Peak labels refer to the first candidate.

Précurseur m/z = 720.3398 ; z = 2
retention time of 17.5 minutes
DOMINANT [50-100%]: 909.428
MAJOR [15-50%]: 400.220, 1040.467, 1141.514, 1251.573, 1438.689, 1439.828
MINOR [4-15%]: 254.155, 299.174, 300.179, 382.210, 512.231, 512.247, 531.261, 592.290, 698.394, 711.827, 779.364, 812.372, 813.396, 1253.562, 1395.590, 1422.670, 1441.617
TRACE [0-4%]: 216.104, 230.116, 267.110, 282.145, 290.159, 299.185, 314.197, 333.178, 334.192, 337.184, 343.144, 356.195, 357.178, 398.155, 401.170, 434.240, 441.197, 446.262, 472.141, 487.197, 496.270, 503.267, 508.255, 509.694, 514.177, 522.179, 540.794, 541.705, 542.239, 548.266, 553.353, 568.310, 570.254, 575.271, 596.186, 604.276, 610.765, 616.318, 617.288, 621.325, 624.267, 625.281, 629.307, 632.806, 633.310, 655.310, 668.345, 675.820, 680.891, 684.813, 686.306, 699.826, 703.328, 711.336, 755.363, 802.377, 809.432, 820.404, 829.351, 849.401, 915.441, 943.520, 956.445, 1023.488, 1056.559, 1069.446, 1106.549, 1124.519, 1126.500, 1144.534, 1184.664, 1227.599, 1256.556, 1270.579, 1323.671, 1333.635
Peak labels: 592.290 y5 | 812.372 y7 +GY | 909.428 y8 +P | 1040.467 y9 +M | 1141.514 y10 +T | 299.174 b2 +[+57.0215]-IQ | 400.220 b3 +T | 531.261 b4 +M | 1251.573 y11-H2O | 282.145 b2-NH3 | 382.210 b3-H2O | 503.267 a4 | 711.336 precursor-H2O^2+ | 711.827 precursor-NH3^2+ | 230.116 int(QT) | 604.276 int(PGYANT)
Peptide: [+57.0215]-IQTMPGYANTMR - 0.40 / none of these - 0.60

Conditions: The peptides come from proteins digested with trypsin. Note that the instrument was timsTOF Pro.